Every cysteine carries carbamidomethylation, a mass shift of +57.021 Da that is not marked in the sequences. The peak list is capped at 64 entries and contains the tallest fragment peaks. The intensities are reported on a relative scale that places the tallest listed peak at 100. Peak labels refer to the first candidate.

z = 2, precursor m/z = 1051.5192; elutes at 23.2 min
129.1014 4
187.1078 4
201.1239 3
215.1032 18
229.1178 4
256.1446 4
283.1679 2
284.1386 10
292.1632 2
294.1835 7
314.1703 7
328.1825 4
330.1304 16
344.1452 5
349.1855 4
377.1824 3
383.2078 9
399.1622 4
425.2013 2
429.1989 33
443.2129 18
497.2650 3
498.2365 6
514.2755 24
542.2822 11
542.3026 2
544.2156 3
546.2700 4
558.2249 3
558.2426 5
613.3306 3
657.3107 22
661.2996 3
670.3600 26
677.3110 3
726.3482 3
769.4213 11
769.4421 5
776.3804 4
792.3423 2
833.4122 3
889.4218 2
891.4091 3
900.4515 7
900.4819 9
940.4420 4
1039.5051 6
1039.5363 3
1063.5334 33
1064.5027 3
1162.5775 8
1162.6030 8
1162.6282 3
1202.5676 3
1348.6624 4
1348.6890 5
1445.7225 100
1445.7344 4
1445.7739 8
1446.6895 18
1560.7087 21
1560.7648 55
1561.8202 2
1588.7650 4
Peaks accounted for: 1560.7648 y13, 429.1989 b4, 1063.5334 y9, 670.3600 y6, 514.2755 y4, 657.3107 b6, 215.1032 b2, 443.2129 int DVDI, 330.1304 int DVD, 542.2822 b5, 769.4213 y7, 284.1386 int PW, 383.2078 int PWV, 1162.6030 y10, 900.4515 y8, 314.1703 b3, 294.1835 y2, 1039.5051 b9, 498.2365 int DPWV, 344.1452 int DID, 1348.6890 y11, 229.1178 int DI, 1445.7344 y12, 187.1078 a2, 546.2700 int PWVY, 349.1855 int GYK, 256.1446 int PW-CO, 776.3804 int PWVYMV, 940.4420 b8, 1588.7650 b14, 613.3306 y5, 1202.5676 b10, 201.1239 int DI-CO, 377.1824 int GVGY, 677.3110 int PWVYM
Peptide: VDVDIDPWVYMVGVGYKF
Confidence in the match: confident
Modified residues: none | Formula: C101H144N20O27S | Matched intensity: 62% | Bond coverage: 14 of 17 | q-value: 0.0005 | Residues whose order the peaks leave open: V1-D2, G15-Y16, K17-F18

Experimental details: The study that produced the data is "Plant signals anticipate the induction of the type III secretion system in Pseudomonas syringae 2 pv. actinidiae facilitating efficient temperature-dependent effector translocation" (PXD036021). Sample: Pseudomonas syringae. Sample details: material: culture supernatant (secretome); medium: hrp-inducing minimal medium (HIM). The sample was digested using trypsin. Tandem mass spectra were obtained on TripleTOF 5600.